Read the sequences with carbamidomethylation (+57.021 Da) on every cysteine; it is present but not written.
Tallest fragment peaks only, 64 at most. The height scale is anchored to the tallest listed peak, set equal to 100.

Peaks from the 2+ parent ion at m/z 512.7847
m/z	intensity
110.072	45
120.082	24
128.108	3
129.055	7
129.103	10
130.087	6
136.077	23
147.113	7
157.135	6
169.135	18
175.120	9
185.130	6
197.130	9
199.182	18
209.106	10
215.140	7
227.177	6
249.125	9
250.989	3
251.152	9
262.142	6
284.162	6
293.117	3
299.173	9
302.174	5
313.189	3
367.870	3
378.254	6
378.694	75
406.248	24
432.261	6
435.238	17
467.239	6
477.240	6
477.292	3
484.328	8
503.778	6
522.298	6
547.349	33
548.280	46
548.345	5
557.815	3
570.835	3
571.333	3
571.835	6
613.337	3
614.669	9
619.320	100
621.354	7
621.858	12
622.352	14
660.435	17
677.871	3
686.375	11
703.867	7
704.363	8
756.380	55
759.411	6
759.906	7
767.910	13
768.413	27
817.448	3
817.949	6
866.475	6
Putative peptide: (ac)-LLHAAQSSR
Assignment confidence: very high
Alternative assignments: none close
PTMs: acetylation on the N-terminus; Monoisotopic mass: 1023.5461 Da; Error: +8.5 ppm; Intensity explained: 49%; Cleavages seen: 6 of 8; Protein: tRNA-dihydrouridine(20) synthase [NAD(P)+]-like (DUS2, Q9NX74); Species: Homo sapiens; Measured neutral mass: 1023.555 Da
Peak assignments:
110.072	45	Imm-H
120.082	24	n/a
128.108	3	a(1)+
129.055	7	n/a
129.103	10	n/a
130.087	6	n/a
136.077	23	n/a
147.113	7	n/a
157.135	6	n/a
169.135	18	n/a
175.120	9	y(1)+
185.130	6	n/a
197.130	9	n/a
199.182	18	n/a
209.106	10	internal-HA
215.140	7	n/a
227.177	6	n/a
249.125	9	n/a
250.989	3	n/a
251.152	9	internal-LH
262.142	6	n/a
284.162	6	n/a
293.117	3	n/a
299.173	9	n/a
302.174	5	n/a
313.189	3	n/a
367.870	3	n/a
378.254	6	a(3)+
378.694	75	y(7)++
406.248	24	b(3)+
432.261	6	n/a
435.238	17	y(8)++
467.239	6	n/a
477.240	6	y(4)+
477.292	3	n/a
484.328	8	n/a
503.778	6	precursor-H2O++
522.298	6	n/a
547.349	33	n/a
548.280	46	y(5)+
548.345	5	n/a
557.815	3	n/a
570.835	3	n/a
571.333	3	n/a
571.835	6	n/a
613.337	3	n/a
614.669	9	n/a
619.320	100	y(6)+
621.354	7	n/a
621.858	12	n/a
622.352	14	n/a
660.435	17	n/a
677.871	3	n/a
686.375	11	n/a
703.867	7	n/a
704.363	8	n/a
756.380	55	y(7)+
759.411	6	n/a
759.906	7	n/a
767.910	13	n/a
768.413	27	n/a
817.448	3	n/a
817.949	6	n/a
866.475	6	n/a

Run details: Sample source (organism): Homo sapiens. Enzyme: trypsin. The method of fragmentation was HCD.